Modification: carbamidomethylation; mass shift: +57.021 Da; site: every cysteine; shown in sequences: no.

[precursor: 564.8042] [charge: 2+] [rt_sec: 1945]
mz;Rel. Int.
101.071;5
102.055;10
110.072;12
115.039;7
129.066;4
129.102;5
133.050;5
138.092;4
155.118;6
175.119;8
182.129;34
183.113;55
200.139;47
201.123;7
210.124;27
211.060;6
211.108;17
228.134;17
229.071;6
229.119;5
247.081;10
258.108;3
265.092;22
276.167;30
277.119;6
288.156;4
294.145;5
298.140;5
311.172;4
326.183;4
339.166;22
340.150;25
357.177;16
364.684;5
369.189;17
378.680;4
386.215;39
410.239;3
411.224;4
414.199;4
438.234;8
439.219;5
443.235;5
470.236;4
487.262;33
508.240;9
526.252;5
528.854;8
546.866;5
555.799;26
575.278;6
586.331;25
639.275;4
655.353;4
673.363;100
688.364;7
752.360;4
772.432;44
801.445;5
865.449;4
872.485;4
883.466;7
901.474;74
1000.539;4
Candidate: QVEVSVTPGGR
Confidence in the match: 99%
PTMs: none
Theoretical neutral mass: 1127.5935 Da
Mass error: +0.3 ppm
Matched intensity: 72%
Observed mass: 1127.594 Da
Order taken from the database: P8-G10
Assigned peaks:
mz,ion
101.07,a1
102.06,immonium E
175.12,y1
183.11,int(VT-H2O)
200.14,a2
201.12,int(VT)
210.12,b2-H2O
211.11,b2-NH3
228.13,b2
229.12,int(VE)
288.16,int(SVT)
339.17,b3-H2O
340.15,b3-NH3
357.18,b3
369.19,y4-NH3
386.22,y4
438.23,b4-H2O
439.22,b4-NH3
470.24,y5-NH3
487.26,y5
526.25,b5-NH3
555.80,precursor-H2O^2
586.33,y6
655.35,y7-H2O
673.36,y7
772.43,y8
883.47,y9-H2O
901.47,y9
1000.54,y10

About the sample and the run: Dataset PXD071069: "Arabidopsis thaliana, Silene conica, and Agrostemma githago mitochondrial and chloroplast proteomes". Conditions of this sample: organism: Arabidopsis thaliana; strain: Col-0; material: purified chloroplasts from rosette leaves; time: about 9 weeks after sowing; medium: potting mix, short day (10 h light); extract: PreOmics iST lysis, S-trap tryptic digest. The digestion used trypsin. Run on Q Exactive HF, fragmented with HCD.